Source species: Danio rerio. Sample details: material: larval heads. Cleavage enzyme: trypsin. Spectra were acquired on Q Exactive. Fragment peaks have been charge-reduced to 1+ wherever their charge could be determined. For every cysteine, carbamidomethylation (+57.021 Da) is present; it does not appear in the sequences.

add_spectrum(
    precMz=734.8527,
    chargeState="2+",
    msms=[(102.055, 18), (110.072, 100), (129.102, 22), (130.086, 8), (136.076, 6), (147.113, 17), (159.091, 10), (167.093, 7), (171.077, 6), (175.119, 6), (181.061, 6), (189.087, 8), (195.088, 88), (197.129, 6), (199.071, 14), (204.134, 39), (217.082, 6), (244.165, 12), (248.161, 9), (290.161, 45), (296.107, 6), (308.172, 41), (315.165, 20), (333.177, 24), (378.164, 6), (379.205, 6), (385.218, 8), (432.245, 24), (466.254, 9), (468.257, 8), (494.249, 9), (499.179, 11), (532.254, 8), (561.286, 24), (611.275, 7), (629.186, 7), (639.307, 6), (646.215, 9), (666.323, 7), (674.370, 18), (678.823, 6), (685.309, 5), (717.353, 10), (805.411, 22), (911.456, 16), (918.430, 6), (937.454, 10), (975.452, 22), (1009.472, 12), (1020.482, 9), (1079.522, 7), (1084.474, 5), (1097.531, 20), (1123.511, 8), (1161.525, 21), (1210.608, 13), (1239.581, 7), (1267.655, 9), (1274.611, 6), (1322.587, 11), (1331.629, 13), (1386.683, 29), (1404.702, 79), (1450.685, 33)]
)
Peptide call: HGLWGSGLEM(ox)HTK (confident)
Modified residues: oxidation on M10
Mass error: -1.4 ppm
Matched intensity: 54%
Bonds covered: 9 of 12
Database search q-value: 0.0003
From protein: Betaine--homocysteine S-methyltransferase 1 (bhmt, Q32LQ4)
Protein positions: 323-335
Observed mass: 1467.691 Da
Stretches of unproven order: S6-E9
Matched peaks: 102.055 is immonium E, 110.072 is immonium H, 129.102 is y1-H2O, 130.086 is y1-NH3, 147.113 is y1, 159.091 is immonium W, 167.093 is a2, 195.088 is b2, 248.161 is y2, 290.161 is b3-H2O, 308.172 is b3, 315.165 is internal GSGL, 385.218 is y3, 466.254 is a4, 468.257 is y4-CH4SO, 494.249 is b4, 532.254 is y4, 611.275 is b11 2+, 666.323 is y12 2+, 911.456 is y9-CH4SO, 918.430 is y8, 937.454 is b9, 975.452 is y9, 1020.482 is b10-CH4SO, 1084.474 is b10, 1097.531 is y10-CH4SO, 1161.525 is y10, 1274.611 is y11, 1322.587 is b12, 1331.629 is y12